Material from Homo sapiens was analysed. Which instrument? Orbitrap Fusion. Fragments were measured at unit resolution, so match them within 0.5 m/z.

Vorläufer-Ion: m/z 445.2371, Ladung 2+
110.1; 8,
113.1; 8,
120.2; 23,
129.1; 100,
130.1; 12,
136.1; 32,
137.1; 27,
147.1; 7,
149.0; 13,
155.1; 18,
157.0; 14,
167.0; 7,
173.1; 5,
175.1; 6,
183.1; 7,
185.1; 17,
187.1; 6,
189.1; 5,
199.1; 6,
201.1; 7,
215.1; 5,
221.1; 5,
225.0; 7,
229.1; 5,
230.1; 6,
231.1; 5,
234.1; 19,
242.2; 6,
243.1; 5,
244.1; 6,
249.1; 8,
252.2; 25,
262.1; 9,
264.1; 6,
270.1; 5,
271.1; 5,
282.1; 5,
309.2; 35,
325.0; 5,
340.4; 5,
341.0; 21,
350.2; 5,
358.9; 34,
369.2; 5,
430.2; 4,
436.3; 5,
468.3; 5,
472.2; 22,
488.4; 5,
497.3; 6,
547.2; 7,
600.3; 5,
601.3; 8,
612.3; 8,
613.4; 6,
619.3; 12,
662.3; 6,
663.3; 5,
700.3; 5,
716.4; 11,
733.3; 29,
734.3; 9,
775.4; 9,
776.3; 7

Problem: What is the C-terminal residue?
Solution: Lysine [K].

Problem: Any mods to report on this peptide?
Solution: Reportable modification: yes; a heavy SILAC label on K8.

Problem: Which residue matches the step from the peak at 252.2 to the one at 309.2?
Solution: It works out to 57.0, which fits glycine (G) (residue mass 57.0).

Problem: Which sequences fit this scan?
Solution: GVNFYGPK(+8) (very high, 99%)

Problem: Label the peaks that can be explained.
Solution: y1 +K(+8) = 155.1, y2 +P = 252.2, y3 +G = 309.2, y4 +Y = 472.2, y5 +F = 619.3, y6 +N = 733.3, b2 +GV = 157.0, y2-H2O = 234.1, y5-H2O = 601.3, y6-NH3 = 716.4, a2 = 129.1, imm(F) = 120.2, imm(Y) = 136.1, y6 13C = 734.3

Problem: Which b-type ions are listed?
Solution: b2.